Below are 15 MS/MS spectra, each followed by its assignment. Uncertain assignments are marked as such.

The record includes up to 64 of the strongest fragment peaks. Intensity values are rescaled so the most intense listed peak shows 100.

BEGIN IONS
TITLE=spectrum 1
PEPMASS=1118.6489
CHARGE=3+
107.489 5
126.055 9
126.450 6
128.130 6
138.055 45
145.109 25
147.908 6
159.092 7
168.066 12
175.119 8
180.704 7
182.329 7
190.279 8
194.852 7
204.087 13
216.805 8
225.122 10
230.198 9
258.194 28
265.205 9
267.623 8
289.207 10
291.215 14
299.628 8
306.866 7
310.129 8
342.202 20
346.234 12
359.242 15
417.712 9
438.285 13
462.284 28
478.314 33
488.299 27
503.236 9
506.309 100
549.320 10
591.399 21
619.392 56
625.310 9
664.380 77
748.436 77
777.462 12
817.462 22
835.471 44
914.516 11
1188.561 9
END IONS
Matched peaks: no ion series assigned
Peptide call: no reliable match

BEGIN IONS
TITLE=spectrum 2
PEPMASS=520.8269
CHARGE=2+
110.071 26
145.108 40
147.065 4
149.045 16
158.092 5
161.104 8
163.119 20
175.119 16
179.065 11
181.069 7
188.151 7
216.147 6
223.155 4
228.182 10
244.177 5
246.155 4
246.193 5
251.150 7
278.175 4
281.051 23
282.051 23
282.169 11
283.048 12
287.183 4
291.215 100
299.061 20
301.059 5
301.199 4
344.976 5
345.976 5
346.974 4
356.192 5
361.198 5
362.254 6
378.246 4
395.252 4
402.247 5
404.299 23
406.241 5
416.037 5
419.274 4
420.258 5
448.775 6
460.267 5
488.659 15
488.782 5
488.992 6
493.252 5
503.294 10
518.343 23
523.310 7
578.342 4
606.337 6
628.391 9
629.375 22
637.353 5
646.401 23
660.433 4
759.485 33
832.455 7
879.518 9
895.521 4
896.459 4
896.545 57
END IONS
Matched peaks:
  291.215 y1
  145.108 whole tag
  759.485 y6
  110.071 imm. H
  404.299 y2
  646.401 y5
  629.375 y5-17
  282.169 b1
  637.353 b5
  356.192 internal-LGNA
  395.252 b2
Peptide call: [iTRAQ4plex]-HLGNAIK[iTRAQ4plex] (confidence 0.30)

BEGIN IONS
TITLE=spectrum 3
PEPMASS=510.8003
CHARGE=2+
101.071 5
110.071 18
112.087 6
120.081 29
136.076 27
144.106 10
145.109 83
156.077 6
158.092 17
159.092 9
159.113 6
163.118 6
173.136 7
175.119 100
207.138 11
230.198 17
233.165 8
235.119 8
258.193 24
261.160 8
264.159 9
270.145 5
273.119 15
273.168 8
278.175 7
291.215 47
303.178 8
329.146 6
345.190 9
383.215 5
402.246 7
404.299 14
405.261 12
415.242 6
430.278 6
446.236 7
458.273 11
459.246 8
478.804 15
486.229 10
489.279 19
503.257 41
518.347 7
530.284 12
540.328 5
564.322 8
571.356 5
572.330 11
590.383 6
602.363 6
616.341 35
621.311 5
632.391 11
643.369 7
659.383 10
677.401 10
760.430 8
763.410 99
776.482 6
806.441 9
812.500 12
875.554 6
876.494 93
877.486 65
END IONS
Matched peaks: no ion series assigned
Peptide call: not identified

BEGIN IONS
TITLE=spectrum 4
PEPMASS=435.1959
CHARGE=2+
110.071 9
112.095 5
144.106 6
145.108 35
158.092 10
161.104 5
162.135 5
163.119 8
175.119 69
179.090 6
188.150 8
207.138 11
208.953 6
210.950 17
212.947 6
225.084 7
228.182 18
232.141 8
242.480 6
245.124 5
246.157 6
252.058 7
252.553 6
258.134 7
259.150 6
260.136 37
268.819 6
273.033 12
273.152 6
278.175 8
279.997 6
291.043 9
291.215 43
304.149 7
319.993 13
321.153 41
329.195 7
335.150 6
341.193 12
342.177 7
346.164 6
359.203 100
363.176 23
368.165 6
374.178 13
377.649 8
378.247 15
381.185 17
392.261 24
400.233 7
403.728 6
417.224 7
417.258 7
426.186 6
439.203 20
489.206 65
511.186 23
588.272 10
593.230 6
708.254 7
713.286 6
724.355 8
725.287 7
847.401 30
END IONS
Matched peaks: no ion series assigned
Peptide call: no confident match

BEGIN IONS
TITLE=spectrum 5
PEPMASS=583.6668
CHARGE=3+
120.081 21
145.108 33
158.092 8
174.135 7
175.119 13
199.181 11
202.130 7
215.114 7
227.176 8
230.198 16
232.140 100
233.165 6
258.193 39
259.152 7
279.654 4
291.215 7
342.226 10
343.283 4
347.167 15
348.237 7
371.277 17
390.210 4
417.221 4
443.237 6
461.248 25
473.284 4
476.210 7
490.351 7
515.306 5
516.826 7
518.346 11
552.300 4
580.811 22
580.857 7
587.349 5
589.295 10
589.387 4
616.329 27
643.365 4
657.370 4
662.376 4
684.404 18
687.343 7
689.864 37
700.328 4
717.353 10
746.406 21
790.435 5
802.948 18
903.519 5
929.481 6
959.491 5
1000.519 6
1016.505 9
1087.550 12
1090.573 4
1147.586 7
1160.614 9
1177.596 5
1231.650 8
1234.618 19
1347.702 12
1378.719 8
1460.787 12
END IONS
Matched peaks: no ion series assigned
Peptide call: unknown

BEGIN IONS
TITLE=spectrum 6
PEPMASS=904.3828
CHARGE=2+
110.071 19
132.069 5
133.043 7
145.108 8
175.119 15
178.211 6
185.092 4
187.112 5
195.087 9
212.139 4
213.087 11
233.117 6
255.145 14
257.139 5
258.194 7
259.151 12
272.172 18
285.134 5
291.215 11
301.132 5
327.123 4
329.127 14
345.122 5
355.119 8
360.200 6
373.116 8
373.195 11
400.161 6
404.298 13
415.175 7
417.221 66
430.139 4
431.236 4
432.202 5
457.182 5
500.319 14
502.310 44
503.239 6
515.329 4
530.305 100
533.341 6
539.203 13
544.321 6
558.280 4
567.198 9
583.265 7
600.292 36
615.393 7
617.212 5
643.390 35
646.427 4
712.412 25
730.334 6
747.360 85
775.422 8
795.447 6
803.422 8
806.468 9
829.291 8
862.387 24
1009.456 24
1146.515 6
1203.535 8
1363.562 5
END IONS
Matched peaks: no ion series assigned
Peptide call: no reliable match

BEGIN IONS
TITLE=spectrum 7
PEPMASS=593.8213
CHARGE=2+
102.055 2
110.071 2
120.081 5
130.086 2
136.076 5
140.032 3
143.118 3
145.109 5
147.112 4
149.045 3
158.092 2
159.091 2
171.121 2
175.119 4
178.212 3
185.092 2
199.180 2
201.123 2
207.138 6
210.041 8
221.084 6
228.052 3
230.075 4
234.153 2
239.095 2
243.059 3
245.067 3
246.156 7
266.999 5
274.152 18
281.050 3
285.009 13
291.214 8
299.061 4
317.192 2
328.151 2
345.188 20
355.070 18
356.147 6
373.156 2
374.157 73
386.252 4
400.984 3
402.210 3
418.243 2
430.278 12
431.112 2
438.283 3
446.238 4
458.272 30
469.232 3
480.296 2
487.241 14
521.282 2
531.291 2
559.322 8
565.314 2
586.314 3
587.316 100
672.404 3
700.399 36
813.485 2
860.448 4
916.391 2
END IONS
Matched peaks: no ion series assigned
Peptide call: unassigned

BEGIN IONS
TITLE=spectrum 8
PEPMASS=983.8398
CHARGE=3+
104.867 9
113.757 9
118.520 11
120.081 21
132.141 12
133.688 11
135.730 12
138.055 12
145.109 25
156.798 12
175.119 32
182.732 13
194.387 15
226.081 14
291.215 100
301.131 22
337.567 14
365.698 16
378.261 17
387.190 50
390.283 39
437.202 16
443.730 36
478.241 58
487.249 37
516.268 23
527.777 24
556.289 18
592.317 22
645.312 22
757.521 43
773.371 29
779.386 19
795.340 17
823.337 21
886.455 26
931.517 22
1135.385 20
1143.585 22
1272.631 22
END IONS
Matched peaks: no ion series assigned
Peptide call: unidentified

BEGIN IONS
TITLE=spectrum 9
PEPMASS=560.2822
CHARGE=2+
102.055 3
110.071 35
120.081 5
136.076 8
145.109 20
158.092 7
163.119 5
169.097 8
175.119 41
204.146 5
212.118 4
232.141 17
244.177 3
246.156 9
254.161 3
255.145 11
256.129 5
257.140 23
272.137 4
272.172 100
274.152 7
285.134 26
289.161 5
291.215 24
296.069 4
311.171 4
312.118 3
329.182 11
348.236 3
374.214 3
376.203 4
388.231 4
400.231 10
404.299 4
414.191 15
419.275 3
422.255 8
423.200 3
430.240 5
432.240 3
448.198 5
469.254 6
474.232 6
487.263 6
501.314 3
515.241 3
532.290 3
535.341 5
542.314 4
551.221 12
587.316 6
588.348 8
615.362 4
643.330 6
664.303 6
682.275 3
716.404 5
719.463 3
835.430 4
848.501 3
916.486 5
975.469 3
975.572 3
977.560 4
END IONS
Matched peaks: no ion series assigned
Peptide call: unassigned

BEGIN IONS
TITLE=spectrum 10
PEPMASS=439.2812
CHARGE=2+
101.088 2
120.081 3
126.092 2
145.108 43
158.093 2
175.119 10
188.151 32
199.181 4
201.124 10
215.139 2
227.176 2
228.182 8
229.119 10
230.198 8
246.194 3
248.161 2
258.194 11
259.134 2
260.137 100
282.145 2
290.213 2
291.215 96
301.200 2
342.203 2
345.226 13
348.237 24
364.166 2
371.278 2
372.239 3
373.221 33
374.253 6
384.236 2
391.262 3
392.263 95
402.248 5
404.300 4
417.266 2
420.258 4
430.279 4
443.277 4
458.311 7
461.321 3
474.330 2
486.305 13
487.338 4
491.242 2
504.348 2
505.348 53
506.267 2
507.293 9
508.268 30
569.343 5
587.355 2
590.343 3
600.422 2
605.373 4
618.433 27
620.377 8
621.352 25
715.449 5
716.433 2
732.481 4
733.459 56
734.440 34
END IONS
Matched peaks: no ion series assigned
Peptide call: not identified

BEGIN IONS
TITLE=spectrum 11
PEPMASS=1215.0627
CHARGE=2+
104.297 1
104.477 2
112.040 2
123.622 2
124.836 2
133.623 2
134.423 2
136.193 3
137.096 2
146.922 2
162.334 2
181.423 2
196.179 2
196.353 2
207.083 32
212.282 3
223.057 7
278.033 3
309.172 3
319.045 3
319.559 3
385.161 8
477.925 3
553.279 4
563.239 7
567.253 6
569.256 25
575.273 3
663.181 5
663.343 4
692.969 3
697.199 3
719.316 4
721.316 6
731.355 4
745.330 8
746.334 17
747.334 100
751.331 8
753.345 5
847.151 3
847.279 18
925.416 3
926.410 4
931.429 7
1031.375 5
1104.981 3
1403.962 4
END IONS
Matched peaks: no ion series assigned
Peptide call: not identified

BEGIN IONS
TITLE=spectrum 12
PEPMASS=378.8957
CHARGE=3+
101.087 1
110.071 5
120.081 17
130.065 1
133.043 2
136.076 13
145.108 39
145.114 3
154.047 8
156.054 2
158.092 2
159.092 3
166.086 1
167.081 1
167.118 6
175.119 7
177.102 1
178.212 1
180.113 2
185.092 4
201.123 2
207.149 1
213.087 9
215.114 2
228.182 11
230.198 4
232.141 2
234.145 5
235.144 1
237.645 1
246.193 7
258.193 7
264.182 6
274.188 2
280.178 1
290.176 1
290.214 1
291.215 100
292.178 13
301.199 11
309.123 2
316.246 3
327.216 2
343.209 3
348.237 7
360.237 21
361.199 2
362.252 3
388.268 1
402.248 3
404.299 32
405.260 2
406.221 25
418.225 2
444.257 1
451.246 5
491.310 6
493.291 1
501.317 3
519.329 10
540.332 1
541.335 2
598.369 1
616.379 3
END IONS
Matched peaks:
  291.215 y1
  145.108 whole tag
  404.299 y2
  406.221 b2
  120.081 imm. F
  292.178 b1
  519.329 y3
  213.087 internal-PD
  264.182 a1
  491.310 a3
  185.092 internal-PD-28
  501.317 y3-18
  616.379 y4
  274.188 y1-17
  598.369 y4-18
Peptide call: [iTRAQ4plex]-FNIPDLK[iTRAQ4plex] (confidence 0.95)
Modified residues: an iTRAQ 4-plex tag on the N-terminus and an iTRAQ 4-plex tag on K7; Matched intensity: 60%; Cleavages seen: 6 of 6; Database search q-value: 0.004

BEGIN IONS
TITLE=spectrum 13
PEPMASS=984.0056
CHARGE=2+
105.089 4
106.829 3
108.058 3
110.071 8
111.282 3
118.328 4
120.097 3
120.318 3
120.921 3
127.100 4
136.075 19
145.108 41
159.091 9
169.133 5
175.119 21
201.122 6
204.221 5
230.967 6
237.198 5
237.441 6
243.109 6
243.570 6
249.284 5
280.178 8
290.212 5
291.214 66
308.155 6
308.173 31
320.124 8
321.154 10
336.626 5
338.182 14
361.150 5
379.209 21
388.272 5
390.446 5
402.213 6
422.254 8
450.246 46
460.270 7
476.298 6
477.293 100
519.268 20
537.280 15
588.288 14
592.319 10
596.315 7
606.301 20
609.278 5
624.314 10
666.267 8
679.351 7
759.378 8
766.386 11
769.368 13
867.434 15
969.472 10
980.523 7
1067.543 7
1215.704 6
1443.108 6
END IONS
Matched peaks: no ion series assigned
Peptide call: not identified

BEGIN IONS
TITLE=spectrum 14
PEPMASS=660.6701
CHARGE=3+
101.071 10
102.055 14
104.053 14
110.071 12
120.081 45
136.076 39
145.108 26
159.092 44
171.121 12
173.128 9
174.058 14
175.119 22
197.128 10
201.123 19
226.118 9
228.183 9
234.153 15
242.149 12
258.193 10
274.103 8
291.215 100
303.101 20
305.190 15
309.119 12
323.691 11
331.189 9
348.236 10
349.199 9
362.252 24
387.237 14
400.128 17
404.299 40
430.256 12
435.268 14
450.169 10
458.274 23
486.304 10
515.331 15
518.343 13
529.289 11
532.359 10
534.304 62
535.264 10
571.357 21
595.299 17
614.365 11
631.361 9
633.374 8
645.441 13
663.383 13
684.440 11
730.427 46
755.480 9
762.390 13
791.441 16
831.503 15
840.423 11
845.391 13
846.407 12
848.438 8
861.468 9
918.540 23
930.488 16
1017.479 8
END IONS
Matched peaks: no ion series assigned
Peptide call: none found

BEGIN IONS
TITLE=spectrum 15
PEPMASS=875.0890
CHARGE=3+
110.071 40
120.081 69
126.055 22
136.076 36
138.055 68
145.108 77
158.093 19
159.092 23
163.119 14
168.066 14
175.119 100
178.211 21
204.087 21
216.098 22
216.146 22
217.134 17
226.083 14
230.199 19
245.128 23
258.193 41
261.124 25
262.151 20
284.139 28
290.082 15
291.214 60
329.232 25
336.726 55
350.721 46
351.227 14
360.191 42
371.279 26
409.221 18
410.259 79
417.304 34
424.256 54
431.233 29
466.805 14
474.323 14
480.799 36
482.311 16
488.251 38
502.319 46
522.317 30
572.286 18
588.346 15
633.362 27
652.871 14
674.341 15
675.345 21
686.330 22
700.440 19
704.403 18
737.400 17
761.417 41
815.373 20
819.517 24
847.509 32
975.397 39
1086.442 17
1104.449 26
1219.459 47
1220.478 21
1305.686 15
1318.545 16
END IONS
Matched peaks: no ion series assigned
Peptide call: unknown

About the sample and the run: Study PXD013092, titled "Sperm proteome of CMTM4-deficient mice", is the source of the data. The biological source of the sample is Mus musculus. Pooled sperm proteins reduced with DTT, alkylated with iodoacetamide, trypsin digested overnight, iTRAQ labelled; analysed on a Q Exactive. Experimental condition: material: sperm; itraq mix: Cmtm4 knockout and wild type. Digestion enzyme: trypsin. The mass spectrometer was Q Exactive.